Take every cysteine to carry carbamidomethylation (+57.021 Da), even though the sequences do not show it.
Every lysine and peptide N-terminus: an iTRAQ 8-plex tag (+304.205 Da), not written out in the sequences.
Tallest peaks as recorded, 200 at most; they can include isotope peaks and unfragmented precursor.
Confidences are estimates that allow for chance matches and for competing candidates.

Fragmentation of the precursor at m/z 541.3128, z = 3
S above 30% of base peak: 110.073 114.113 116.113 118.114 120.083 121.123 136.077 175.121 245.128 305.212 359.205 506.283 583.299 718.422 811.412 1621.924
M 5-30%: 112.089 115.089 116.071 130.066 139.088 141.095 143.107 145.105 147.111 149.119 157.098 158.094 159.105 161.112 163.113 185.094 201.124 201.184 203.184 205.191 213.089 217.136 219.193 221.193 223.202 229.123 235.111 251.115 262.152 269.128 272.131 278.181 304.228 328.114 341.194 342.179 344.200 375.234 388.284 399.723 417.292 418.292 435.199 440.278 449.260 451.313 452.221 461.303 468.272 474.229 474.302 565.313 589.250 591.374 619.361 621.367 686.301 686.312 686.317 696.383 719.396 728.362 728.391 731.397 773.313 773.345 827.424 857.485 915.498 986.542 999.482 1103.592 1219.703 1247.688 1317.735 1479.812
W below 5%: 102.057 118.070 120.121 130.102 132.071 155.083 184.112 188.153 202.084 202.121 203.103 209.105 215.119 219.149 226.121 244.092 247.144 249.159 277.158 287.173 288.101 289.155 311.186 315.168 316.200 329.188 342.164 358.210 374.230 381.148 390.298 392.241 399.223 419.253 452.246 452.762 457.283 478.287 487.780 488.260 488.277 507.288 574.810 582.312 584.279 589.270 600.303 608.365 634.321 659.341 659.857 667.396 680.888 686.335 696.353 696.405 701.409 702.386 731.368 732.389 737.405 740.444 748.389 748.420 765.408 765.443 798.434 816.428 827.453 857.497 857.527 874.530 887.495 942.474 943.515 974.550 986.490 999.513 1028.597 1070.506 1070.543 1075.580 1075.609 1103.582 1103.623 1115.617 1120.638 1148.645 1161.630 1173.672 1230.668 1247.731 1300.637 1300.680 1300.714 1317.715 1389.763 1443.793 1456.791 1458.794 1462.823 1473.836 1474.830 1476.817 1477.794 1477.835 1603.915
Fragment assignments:
- y1 +R, 175.121
- y2 +S, 262.152
- y3 +L, 375.234
- y4 +V, 474.302
- y5 +F, 621.367
- y5(2+), 311.186
- y6 +P, 718.422
- y7 +R, 874.530
- y10 +GLE, 1173.672
- y11 +G, 1230.668
- b1 +S, 392.241
- b2 +G, 449.260
- b3 +G, 506.283
- b4 +L, 619.361
- b5 +E, 748.420
- b6(2+) +R, 452.762
- b8 +PF, 1148.645
- b8(2+), 574.810
- b9 +V, 1247.688
- b10(2+) +L, 680.888
- y1-17, 158.094
- y2-17, 245.128
- y3-17, 358.210
- y7-17, 857.485
- y8-17, 986.542
- b3-18, 488.277
- b6-17, 887.495
- a3, 478.287
- a4, 591.374
- a8, 1120.638
- a9, 1219.703
- precursor, 1621.924
- tag ion, 305.212
- tag reporter, 114.113
- tag reporter, 116.113
- tag reporter, 118.114
- tag reporter, 120.121
- b3 iso1, 507.288
Sequences that fit: {"SGGLERPFVLSR": 0.99}
Modified residues: only the fixed ones | Chemical formula: C65[13C]7H120N21[15N]O20 | Monoisotopic mass: 1620.9254 Da | Intensity explained: 33% | Bond coverage: 11 of 11 | Protein: Glucosidase II alpha subunit (GANAB, A0ABI8ARR4) | Residues: 591-602 | Neutral mass: 1620.917 Da | Residues the ladder does not order: none
Likely also present: YDLDFKSPDDPSR (4+), giving y4 474.229, b2 583.299, y5 589.250, y6 686.301, b3 696.383, b4 811.412, b7 1477.794

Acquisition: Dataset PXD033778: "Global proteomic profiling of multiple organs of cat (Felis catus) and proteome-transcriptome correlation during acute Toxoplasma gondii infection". The analysed material came from Felis catus. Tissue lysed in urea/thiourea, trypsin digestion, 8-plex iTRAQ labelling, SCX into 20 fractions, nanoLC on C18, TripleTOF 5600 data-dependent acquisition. Sample details: time: 7 days post-infection. Protease for the digest: trypsin. Spectra were acquired on TripleTOF 5600.